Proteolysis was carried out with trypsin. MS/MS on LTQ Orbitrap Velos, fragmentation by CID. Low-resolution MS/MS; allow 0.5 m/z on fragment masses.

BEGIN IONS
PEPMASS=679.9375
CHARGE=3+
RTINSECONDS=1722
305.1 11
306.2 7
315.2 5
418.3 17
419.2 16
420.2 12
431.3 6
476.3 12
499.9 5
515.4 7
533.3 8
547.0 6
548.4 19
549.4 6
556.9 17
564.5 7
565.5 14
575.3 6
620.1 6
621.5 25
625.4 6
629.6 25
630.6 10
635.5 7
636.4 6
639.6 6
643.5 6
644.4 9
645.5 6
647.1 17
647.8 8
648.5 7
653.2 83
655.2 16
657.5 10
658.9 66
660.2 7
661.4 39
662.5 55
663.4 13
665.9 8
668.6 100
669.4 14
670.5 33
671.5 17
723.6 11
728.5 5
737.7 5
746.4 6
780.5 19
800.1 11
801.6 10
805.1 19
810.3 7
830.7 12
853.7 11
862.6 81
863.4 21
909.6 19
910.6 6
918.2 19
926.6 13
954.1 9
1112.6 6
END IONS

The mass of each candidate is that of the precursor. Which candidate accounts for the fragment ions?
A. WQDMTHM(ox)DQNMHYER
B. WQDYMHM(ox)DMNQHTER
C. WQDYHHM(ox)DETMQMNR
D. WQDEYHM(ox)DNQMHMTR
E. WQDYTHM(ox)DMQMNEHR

C
Per candidate, the matched b and y ions number 7 for A, 9 for B, 13 for C, 5 for D and 7 for E.

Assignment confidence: 0.95
Assigned peaks: 862.6 [y_13(2+)], 661.4 [y_5-H2O], 805.1 [y_12(2+)], 780.5 [y_6], 909.6 [y_7], 548.4 [y_4], 655.2 [y_10(2+)], 565.5 [b_8(2+)], 926.6 [y_14(2+)], 723.6 [y_11(2+)], 910.6 [y_7 M+1], 549.4 [y_4 M+1], 315.2 [b_2]